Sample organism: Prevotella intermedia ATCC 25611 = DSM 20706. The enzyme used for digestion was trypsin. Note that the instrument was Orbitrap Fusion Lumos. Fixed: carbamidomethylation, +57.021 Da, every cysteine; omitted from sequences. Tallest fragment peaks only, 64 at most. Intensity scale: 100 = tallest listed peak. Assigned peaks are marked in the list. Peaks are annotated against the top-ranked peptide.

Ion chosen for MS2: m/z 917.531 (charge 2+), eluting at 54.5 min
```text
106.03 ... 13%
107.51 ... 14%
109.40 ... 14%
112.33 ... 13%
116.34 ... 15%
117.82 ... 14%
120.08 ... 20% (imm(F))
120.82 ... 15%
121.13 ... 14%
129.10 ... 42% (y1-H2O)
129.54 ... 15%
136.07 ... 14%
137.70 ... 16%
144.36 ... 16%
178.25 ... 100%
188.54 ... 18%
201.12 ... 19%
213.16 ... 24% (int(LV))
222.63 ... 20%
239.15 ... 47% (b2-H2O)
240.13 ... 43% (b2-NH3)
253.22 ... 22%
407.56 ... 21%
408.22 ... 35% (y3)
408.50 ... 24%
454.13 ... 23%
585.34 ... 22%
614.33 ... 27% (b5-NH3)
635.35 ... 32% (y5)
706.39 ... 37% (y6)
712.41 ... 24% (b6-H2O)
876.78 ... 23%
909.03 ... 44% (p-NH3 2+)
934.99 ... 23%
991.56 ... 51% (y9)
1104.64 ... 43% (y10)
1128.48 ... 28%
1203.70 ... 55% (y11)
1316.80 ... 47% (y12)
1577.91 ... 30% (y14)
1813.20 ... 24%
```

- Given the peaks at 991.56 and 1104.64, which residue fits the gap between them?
  The observed gap, 113.08, agrees with the residue mass of leucine or isoleucine (L/I), 113.08.

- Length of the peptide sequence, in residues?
  16 amino acid residues.

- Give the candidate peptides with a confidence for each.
  - QKNFLVLATLANIFNK (confidence 0.99)

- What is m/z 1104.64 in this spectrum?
  m/z 1104.64 represents y10, namely the last 10 residues (LATLANIFNK), charge 1+.

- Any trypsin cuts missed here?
  The enzyme failed to cut after K2, giving a count of 1.

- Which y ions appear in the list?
  y3, y5, y6, y9, y10, y11, y12 and y14.

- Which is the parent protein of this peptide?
  Collagen-binding protein (CTM59_07525, A0A2M8TJ92), residues 803 to 818 (not unique: other genes encoding it, 12).